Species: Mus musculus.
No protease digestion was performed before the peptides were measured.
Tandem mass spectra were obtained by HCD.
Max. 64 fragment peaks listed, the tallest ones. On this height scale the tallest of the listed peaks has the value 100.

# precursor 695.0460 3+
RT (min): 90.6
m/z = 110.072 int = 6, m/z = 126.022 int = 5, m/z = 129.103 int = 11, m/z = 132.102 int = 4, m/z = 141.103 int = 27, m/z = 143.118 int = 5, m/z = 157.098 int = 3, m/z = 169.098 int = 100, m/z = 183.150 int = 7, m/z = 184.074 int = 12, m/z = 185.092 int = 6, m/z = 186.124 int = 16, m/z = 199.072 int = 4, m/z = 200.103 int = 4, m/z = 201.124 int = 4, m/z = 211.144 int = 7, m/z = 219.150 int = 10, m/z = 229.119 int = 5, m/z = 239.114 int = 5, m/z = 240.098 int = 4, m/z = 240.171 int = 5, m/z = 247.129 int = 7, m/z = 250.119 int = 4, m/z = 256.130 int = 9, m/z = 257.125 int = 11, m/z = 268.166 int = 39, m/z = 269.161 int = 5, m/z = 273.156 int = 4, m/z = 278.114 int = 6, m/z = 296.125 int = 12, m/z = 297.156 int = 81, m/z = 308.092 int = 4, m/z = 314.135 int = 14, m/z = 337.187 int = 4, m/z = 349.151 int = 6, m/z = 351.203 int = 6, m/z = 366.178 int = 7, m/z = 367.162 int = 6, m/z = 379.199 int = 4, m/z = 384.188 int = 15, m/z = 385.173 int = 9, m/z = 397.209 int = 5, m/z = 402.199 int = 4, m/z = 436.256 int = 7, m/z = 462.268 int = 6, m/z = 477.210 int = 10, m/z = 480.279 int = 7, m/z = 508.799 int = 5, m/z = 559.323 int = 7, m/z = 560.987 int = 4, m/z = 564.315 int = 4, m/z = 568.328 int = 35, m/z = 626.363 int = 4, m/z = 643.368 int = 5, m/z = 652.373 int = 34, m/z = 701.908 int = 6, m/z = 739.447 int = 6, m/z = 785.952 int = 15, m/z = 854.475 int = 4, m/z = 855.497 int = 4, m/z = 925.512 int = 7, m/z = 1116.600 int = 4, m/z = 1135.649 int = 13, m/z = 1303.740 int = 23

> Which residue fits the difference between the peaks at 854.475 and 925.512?
The residue mass of alanine (A) is 71.037, which matches the gap of 71.037.

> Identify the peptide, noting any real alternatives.
- [Acetyl]-SSPAQPAVPAPLADLKIQHT (almost certain)

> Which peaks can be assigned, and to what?
257.125	y(2)
626.363	y(5)
739.447	y(6)
854.475	y(7)
925.512	y(8)
1135.649	y(10)
568.328	y(10)++
1303.740	y(12)
652.373	y(12)++
701.908	y(13)++
785.952	y(15)++
314.135	b(3)
385.173	b(4)
239.114	y(2)-H2O
559.323	y(10)-H2O++
643.368	y(12)-H2O++
199.072	b(2)-H2O
296.125	b(3)-H2O
367.162	b(4)-H2O
256.130	int(SPA)
268.166	int(PAV)
297.156	int(PAQ)
384.188	int(SPAQ)
397.209	int(PLAD)
436.256	int(PAVPA)
564.315	int(PAQPAV)
110.072	H immonium